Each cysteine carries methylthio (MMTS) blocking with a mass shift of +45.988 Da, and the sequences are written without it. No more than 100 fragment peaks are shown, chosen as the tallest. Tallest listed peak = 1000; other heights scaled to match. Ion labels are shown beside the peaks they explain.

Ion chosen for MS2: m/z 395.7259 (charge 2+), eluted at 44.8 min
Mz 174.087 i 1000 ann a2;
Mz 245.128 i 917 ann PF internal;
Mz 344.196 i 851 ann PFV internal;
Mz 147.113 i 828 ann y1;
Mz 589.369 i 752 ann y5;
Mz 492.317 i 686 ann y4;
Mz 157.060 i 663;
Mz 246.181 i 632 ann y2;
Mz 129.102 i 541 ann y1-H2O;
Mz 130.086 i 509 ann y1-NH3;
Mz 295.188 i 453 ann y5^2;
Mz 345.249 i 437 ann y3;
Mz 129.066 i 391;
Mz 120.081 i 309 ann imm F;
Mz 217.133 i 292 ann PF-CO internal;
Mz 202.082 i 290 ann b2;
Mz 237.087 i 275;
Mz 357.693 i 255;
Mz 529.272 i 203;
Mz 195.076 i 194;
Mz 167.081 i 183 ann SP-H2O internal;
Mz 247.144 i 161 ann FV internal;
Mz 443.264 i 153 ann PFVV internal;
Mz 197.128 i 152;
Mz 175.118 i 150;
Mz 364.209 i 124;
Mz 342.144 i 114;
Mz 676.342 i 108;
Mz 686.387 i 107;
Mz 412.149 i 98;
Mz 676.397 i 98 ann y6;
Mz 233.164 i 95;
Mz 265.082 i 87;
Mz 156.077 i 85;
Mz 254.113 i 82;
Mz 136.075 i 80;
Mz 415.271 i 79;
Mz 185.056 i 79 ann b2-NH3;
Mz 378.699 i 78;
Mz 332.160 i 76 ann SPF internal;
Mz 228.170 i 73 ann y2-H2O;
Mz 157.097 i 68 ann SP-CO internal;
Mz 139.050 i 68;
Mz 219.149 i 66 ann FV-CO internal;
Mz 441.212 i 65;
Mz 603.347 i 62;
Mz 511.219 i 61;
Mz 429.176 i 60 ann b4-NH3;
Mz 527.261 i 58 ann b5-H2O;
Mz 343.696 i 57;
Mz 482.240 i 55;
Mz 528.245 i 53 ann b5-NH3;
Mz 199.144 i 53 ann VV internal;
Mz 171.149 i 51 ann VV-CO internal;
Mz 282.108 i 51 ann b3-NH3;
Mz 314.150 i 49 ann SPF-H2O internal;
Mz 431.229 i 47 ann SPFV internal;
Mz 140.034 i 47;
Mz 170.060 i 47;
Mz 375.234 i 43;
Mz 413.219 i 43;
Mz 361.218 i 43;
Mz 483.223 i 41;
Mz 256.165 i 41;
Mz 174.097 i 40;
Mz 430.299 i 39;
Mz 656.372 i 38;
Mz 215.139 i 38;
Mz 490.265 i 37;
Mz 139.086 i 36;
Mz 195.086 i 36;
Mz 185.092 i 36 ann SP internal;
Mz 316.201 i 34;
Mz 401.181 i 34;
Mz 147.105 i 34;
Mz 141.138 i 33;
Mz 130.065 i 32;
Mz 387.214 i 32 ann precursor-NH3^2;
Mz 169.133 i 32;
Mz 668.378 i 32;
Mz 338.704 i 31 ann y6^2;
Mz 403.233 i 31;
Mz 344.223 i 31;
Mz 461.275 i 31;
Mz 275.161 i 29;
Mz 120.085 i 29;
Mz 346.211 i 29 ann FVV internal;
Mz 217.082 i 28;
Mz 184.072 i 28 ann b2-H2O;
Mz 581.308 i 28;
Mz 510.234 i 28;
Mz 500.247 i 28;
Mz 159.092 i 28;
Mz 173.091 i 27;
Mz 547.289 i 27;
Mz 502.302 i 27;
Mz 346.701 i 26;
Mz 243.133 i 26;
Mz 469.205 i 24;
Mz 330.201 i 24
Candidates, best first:
* NSPFVVK (prob. 0.99)
Modifications: none | Intensity explained: 66% | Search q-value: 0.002

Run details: The biological source of the sample is Marchantia polymorpha. Digestion of the proteins employed trypsin. Instrument: Orbitrap Exploris 480 (fragmentation by HCD).